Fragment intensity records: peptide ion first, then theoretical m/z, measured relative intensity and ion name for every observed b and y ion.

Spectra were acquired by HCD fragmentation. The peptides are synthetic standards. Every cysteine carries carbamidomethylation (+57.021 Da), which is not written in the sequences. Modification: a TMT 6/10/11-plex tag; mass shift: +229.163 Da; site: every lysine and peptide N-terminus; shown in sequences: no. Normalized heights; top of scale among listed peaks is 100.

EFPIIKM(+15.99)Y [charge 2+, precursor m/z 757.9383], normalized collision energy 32
productMz: 359.213 | intensity: 100 | ion: b1
productMz: 505.301 | intensity: 3 | ion: y6 2+
productMz: 506.281 | intensity: 93 | ion: b2
productMz: 578.836 | intensity: 4 | ion: y7 2+
productMz: 593.884 | intensity: 53 | ion: b6 2+
productMz: 603.334 | intensity: 12 | ion: b3
productMz: 667.401 | intensity: 9 | ion: b7 2+
productMz: 686.374 | intensity: 14 | ion: y3
productMz: 716.418 | intensity: 36 | ion: b4
productMz: 799.459 | intensity: 9 | ion: y4
productMz: 829.502 | intensity: 39 | ion: b5
productMz: 912.543 | intensity: 5 | ion: y5
productMz: 1009.595 | intensity: 35 | ion: y6
productMz: 1156.664 | intensity: 11 | ion: y7

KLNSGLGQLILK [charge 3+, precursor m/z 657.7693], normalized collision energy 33
productMz: 294.218 | intensity: 3 | ion: b1 2+
productMz: 350.760 | intensity: 3 | ion: b2 2+
productMz: 376.276 | intensity: 34 | ion: y1
productMz: 407.781 | intensity: 8 | ion: b3 2+
productMz: 451.297 | intensity: 6 | ion: b4 2+
productMz: 479.808 | intensity: 16 | ion: b5 2+
productMz: 489.360 | intensity: 64 | ion: y2
productMz: 536.350 | intensity: 36 | ion: b6 2+
productMz: 564.861 | intensity: 22 | ion: b7 2+
productMz: 587.428 | intensity: 2 | ion: b1
productMz: 602.444 | intensity: 50 | ion: y3
productMz: 628.890 | intensity: 100 | ion: b8 2+
productMz: 685.432 | intensity: 82 | ion: b9 2+
productMz: 715.528 | intensity: 23 | ion: y4
productMz: 741.974 | intensity: 32 | ion: b10 2+
productMz: 798.516 | intensity: 7 | ion: b11 2+
productMz: 814.555 | intensity: 2 | ion: b3
productMz: 843.586 | intensity: 4 | ion: y5
productMz: 900.608 | intensity: 13 | ion: y6
productMz: 958.609 | intensity: 1 | ion: b5
productMz: 1013.692 | intensity: 1 | ion: y7
productMz: 1070.714 | intensity: 2 | ion: y8
productMz: 1071.693 | intensity: 3 | ion: b6
productMz: 1128.714 | intensity: 3 | ion: b7
productMz: 1157.745 | intensity: 2 | ion: y9
productMz: 1256.773 | intensity: 2 | ion: b8

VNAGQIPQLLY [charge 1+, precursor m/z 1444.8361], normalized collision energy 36
productMz: 329.239 | intensity: 12 | ion: b1
productMz: 443.282 | intensity: 13 | ion: b2
productMz: 514.319 | intensity: 10 | ion: b3
productMz: 571.340 | intensity: 27 | ion: b4
productMz: 633.361 | intensity: 1 | ion: y5
productMz: 699.399 | intensity: 100 | ion: b5
productMz: 812.483 | intensity: 20 | ion: b6
productMz: 909.536 | intensity: 1 | ion: b7
productMz: 1037.594 | intensity: 4 | ion: b8
productMz: 1150.678 | intensity: 1 | ion: b9

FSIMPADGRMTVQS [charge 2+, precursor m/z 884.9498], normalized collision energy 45
productMz: 106.050 | intensity: 3 | ion: y1
productMz: 234.108 | intensity: 6 | ion: y2
productMz: 333.177 | intensity: 2 | ion: y3
productMz: 377.239 | intensity: 59 | ion: b1
productMz: 464.271 | intensity: 100 | ion: b2
productMz: 577.355 | intensity: 52 | ion: b3
productMz: 708.395 | intensity: 42 | ion: b4
productMz: 778.388 | intensity: 40 | ion: y7
productMz: 876.485 | intensity: 3 | ion: b6
productMz: 991.512 | intensity: 5 | ion: b7
productMz: 1061.504 | intensity: 6 | ion: y10
productMz: 1192.545 | intensity: 2 | ion: y11
productMz: 1305.629 | intensity: 2 | ion: y12